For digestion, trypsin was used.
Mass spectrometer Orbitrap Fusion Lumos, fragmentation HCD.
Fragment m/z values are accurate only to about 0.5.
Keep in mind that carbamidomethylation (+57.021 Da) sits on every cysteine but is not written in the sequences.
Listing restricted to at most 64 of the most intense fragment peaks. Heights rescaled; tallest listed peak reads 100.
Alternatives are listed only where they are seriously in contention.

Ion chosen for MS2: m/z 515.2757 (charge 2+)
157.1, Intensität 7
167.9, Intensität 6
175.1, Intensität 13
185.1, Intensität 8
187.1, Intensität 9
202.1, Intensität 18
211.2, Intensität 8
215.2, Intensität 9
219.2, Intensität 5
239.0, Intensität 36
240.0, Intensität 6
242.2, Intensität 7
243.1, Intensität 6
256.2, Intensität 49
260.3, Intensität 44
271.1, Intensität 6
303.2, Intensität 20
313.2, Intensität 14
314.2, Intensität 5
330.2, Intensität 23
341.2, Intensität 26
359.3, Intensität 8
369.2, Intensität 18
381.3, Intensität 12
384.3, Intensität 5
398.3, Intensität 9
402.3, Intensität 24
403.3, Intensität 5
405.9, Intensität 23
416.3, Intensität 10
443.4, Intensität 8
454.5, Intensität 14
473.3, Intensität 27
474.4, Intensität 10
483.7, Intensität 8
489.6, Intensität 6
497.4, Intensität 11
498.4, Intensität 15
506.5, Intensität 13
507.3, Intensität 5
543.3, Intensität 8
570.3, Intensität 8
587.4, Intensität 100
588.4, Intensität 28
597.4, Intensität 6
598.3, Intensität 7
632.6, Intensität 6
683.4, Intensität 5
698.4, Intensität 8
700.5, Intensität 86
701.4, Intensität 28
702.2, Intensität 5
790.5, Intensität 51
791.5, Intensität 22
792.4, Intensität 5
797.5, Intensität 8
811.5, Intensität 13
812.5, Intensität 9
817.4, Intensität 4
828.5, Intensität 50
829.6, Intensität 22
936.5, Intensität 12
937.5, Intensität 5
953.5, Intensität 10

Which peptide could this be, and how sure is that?
1. SNQLNAVQR: very high

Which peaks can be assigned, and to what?
y5	587.4
y6	700.5
y7	828.5
y6 M+1	701.4
y5 M+1	588.4
y4	473.3
y3	402.3
b3	330.2
y7 M+1	829.6
y2	303.2
b2	202.1
b3-NH3	313.2
y1	175.1
y7-NH3	811.5
p-H2O++	506.5
y4 M+1	474.4
y7-NH3 M+1	812.5
b2-NH3	185.1
b4	443.4
y5-NH3	570.3
y1-H2O	157.1
y3-H2O	384.3
y6-NH3	683.4
y3 M+1	403.3